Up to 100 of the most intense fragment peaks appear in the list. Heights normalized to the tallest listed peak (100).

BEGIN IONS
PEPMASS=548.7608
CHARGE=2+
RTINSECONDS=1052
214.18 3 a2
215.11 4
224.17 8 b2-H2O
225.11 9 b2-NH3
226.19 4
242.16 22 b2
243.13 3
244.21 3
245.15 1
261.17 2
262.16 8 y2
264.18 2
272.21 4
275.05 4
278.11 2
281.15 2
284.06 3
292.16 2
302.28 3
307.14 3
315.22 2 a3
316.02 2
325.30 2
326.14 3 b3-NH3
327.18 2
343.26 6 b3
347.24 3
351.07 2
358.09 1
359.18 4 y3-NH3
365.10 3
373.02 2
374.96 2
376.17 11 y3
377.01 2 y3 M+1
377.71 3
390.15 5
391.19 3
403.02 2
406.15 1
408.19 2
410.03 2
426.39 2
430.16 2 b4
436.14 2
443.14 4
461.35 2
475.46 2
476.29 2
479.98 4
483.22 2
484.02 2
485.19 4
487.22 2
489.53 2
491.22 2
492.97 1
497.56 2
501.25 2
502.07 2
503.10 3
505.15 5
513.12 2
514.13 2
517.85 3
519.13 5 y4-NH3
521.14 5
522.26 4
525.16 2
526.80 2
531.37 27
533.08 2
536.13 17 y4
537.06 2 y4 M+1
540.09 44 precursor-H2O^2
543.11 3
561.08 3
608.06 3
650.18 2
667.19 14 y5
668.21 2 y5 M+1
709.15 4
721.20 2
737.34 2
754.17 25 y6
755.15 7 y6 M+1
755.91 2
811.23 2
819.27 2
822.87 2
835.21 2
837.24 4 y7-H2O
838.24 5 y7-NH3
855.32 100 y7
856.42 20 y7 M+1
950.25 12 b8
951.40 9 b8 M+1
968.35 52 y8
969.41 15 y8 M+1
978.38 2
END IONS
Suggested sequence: KLTSMC[Carbamidomethyl]NDK
Match confidence: confident, 99%
PTMs: carbamidomethylation on C6
Calculated monoisotopic mass: 1095.5053 Da
Precursor mass error: +1.6 ppm
Share of listed intensity explained: 68%
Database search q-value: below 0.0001
Protein: GTP cyclohydrolase 1 type 2 homolog (yqfO, P54472)
Observed mass: 1095.507 Da
Stretches of unproven order: none

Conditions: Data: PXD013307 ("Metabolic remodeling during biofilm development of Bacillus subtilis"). This one is from Bacillus subtilis subsp. subtilis NCIB 3610 = ATCC 6051 = DSM 10. Experimental condition: strain: NCIB 3610; material: pellicle biofilm cells; time: 28 h. The proteins had been digested by trypsin. Fragment ions were generated by HCD. Fragments were measured at unit resolution, so match them within 0.5 m/z.